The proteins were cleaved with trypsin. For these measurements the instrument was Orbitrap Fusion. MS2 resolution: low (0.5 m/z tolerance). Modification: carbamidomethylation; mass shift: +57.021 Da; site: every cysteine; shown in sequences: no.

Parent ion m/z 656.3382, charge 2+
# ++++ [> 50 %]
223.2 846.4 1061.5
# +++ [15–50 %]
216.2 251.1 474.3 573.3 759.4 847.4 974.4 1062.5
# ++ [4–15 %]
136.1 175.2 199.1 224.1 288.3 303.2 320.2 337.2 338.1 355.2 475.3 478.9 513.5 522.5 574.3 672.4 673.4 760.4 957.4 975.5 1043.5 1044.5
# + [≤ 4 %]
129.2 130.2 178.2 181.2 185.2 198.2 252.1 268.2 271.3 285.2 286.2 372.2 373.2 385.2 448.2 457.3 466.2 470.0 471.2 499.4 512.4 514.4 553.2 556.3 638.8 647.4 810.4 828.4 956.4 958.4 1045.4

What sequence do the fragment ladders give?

Taking the precursor at m/z 656.3382 with its charge of 2+, we get a neutral mass of 1310.662 Da.

From the C-terminus, the y series, with water plus one proton (19.018) as its origin:
y1 175.2: +156.2 = R
y2 288.3: +113.1 = L/I
y3 474.3: +186.0 = W
y4 573.3: +99.0 = V
y5 672.4: +99.1 = V
y6 759.4: +87.0 = S
y7 846.4: +87.0 = S
y8 974.4: +128.0 = K/Q
y9 1061.5: +87.1 = S
From the last y ion up to MH+: 250.2 = maybe H + L/I, or S + Y; order not shown

Beginning at a proton (1.007), read the b ions from the N-terminus:
b2 251.1: +250.1 = maybe H + L/I, or S + Y; order not shown
b3 338.1: +87.0 = S
b4 466.2: +128.1 = K/Q
b5 553.2: +87.0 = S

So far the sequence reads <250.1>S(K/Q)SSVVWLR, with masses in place of the unread parts. Read L as L or I.

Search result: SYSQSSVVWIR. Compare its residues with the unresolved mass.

The gap of 250.1 is SY, calculated 250.095.
Total: 1310.662 Da calculated, 1310.662 Da from the precursor.

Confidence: 0.99
Ions assigned: 136.1 [imm. Y], 175.2 [y1], 223.2 [a2], 251.1 [b2], 288.3 [y2], 320.2 [b3-H2O], 338.1 [b3], 448.2 [b4-H2O], 457.3 [y3-NH3], 466.2 [b4], 474.3 [y3], 475.3 [y3 iso1], 478.9 [y8-H2O++], 522.5 [y9-H2O++], 553.2 [b5], 556.3 [y4-NH3], 573.3 [y4], 574.3 [y4 iso1], 647.4 [prec-H2O++], 672.4 [y5], 673.4 [y5 iso1], 759.4 [y6], 760.4 [y6 iso1], 828.4 [y7-H2O], 846.4 [y7], 847.4 [y7 iso1], 957.4 [y8-NH3], 958.4 [y8-NH3 iso1], 974.4 [y8], 975.5 [y8 iso1], 1043.5 [y9-H2O], 1044.5 [y9-NH3], 1045.4 [y9-NH3 iso1], 1061.5 [y9], 1062.5 [y9 iso1]